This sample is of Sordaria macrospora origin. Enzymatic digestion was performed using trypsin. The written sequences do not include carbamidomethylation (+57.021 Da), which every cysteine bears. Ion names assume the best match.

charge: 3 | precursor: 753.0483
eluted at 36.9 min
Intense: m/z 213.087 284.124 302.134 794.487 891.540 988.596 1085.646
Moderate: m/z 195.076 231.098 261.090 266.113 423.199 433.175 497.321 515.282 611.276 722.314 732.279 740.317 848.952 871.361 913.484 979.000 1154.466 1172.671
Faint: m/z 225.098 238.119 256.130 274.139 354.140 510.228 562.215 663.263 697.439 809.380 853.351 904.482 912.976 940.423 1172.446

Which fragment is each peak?
- 213.087: b2-H2O
- 225.098: int. HS
- 231.098: b2
- 261.090: int. ME
- 274.139: a3
- 284.124: b3-H2O
- 302.134: b3
- 423.199: int. SPTH
- 433.175: b4
- 497.321: y4
- 562.215: b5
- 663.263: b6
- 697.439: y6
- 732.279: b7-H2O
- 794.487: y7
- 891.540: y8
- 912.976: y17++
- 988.596: y9
- 1085.646: y10
- 1154.466: b11-H2O
- 1172.671: y11

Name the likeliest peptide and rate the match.
[Acetyl]-STAMETSPTHSPPPPTVPRPK
P(correct): 0.99
Next best: none in contention

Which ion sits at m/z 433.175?
Peak at m/z 433.175, assigned b4: the first 4 residues (STAM), charge 1+.

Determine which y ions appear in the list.
y4, y6, y7, y8, y9, y10, y11 and y17.